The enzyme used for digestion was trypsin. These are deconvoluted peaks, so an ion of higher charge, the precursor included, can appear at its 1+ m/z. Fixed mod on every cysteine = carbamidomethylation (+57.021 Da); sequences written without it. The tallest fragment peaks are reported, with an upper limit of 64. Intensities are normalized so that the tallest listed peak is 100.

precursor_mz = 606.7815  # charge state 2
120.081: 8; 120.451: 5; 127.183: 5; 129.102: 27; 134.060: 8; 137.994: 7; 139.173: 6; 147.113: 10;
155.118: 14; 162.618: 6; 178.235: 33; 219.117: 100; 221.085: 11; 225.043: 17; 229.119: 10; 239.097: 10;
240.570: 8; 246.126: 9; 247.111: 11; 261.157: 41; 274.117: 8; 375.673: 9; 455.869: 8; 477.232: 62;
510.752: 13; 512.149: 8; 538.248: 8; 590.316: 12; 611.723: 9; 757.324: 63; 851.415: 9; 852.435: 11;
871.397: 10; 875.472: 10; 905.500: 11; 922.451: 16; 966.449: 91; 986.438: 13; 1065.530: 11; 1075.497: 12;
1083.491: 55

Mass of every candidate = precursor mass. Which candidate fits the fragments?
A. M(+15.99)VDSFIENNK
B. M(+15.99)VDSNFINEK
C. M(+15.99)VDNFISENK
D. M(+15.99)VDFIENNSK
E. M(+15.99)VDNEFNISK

Option: C; peptide: M(+15.99)VDNFISENK. Matches (b and y ions) = 6 for A, 5 for B, 8 for C, 5 for D and 5 for E.

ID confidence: secure
Fragment ions: {"120.081": "imm F", "129.102": "y1-H2O", "147.113": "y1", "219.117": "a2", "247.111": "b2", "261.157": "y2", "477.232": "y4", "590.316": "y5", "851.415": "y7", "966.449": "y8", "1065.530": "y9"}